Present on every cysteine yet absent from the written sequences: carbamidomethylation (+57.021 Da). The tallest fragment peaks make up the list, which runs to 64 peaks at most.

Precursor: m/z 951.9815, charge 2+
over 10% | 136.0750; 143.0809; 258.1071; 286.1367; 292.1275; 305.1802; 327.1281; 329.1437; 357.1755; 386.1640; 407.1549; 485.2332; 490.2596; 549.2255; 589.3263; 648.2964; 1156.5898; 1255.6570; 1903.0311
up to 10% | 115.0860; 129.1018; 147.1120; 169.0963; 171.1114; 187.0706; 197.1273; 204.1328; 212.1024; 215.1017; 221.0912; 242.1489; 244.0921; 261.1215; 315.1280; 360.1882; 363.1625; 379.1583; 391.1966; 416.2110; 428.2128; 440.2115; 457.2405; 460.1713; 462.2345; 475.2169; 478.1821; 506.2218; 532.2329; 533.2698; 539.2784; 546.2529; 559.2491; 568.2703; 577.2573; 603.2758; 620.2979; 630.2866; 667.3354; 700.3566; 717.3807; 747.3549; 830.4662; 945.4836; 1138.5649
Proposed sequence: AAVDAGYVPNDLQVGQTGK (prob. 0.99)
Modified residues: none; Chemical formula: C82H131N23O29; Calculated monoisotopic mass: 1901.9483 Da; Mass error: +0.1 ppm; Share of listed intensity explained: 73%; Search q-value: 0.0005; Precursor neutral mass: 1901.948 Da; Order not shown by the fragments: P9-D11, G15-Q16
Marked peaks: 1156.5898: y11, 648.2964: b7, 490.2596: y5, 589.3263: y6, 136.0750: imm Y, 357.1755: b4, 292.1275: internal-AGY, 327.1281: internal-PND, 1255.6570: y12, 305.1802: y3, 286.1367: internal-AVD, 143.0809: b2, 407.1549: internal-DAGY, 485.2332: b6, 244.0921: internal-DAG, 630.2866: b7-H2O, 440.2115: internal-PNDL, 620.2979: a7, 568.2703: internal-PNDLQ, 830.4662: y8, 242.1489: b3, 717.3807: y7, 197.1273: internal-VP, 667.3354: internal-PNDLQV, 391.1966: internal-AGYV, 204.1328: y2, 115.0860: a2, 129.1018: y1-H2O, 212.1024: internal-PN, 428.2128: b5, 700.3566: y7-NH3, 147.1120: y1, 187.0706: internal-DA, 215.1017: internal-VD, 416.2110: y4-NH3, 360.1882: internal-YVP, 171.1114: internal-AV, 457.2405: a6, 221.0912: internal-GY

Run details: Protease used: trypsin. The experiment used Q Exactive as its mass spectrometer. Fragment peaks have been charge-reduced to 1+ wherever their charge could be determined.